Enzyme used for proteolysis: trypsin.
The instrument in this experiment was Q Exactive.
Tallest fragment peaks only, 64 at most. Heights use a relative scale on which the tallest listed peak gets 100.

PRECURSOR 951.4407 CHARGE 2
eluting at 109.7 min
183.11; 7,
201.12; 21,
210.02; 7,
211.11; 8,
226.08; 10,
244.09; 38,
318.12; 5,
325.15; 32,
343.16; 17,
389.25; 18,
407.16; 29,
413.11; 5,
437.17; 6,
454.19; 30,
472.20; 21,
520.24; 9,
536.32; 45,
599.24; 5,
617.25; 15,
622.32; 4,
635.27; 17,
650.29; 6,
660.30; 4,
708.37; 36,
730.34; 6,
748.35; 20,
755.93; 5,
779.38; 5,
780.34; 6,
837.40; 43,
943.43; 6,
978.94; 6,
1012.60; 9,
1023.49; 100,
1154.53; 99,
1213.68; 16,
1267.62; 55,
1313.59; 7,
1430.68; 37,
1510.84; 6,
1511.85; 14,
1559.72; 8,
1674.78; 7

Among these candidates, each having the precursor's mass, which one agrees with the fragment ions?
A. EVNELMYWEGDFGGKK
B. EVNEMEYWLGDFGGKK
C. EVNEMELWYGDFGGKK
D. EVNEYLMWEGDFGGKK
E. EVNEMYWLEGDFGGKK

Best fit: D

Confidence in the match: very strong
Annotated peaks: 201.12 (a2+) | 211.11 (b2-H2O+) | 226.08 (internal NE-H2O) | 244.09 (internal NE) | 318.12 (internal MW) | 325.15 (b3-H2O+) | 343.16 (b3+) | 389.25 (y4+) | 407.16 (internal NEY) | 454.19 (b4-H2O+) | 472.20 (b4+) | 520.24 (internal NEYL) | 536.32 (y5+) | 617.25 (b5-H2O+) | 635.27 (b5+) | 708.37 (y7+) | 730.34 (b6-H2O+) | 748.35 (b6+) | 837.40 (y8+) | 1023.49 (y9+) | 1154.53 (y10+) | 1267.62 (y11+) | 1430.68 (y12+) | 1559.72 (y13+)